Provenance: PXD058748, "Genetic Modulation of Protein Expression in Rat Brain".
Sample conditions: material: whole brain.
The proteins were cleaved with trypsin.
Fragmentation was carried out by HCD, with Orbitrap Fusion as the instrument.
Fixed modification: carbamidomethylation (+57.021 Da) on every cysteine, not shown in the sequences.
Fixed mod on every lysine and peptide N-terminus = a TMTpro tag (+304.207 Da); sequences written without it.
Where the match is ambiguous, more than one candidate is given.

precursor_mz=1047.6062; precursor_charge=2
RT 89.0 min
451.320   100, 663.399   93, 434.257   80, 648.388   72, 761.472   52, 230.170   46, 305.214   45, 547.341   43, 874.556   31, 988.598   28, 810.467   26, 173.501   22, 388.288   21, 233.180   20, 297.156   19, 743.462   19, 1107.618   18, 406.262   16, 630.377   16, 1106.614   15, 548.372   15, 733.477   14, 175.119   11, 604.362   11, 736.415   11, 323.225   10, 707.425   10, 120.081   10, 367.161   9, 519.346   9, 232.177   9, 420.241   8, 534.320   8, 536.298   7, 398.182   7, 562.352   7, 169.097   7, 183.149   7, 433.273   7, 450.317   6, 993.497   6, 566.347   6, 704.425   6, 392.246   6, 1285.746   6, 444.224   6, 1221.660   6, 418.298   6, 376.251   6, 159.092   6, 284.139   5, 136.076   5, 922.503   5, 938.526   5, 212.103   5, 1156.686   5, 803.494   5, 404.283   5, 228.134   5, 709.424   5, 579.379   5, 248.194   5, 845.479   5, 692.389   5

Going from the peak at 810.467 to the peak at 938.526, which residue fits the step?
Gap 128.059: glutamine (Q), residue mass 128.059.

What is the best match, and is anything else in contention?
EITIINPAQFPDK
Match probability: 0.99
Runners-up: none in contention

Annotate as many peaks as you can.
  120.081 imm(F)
  169.097 int. PA
  212.103 int. NP
  228.134 int. IN
  297.156 int. PAQ
  305.214 tag ion
  406.262 a(1)+
  434.257 b(1)+
  444.224 int. PAQF
  451.320 y(1)+
  519.346 a(2)+
  547.341 b(2)+
  566.347 y(2)+
  630.377 b(3)-H2O+
  648.388 b(3)+
  663.399 y(3)+
  733.477 a(4)+
  743.462 b(4)-H2O+
  761.472 b(4)+
  810.467 y(4)+
  874.556 b(5)+
  938.526 y(5)+
  988.598 b(6)+
  1106.614 y(7)+
  1107.618 y(7)+ M+1
  1156.686 b(8)+
Looks chimeric with: SGSLSPCPPGDTLPWNLPLHEQK/3 at m/z 1046.89, with b(3)+ 536.298, y(2)+ 579.379, b(5)+ 736.415, y(4)+ 845.479, b(7)+ 993.497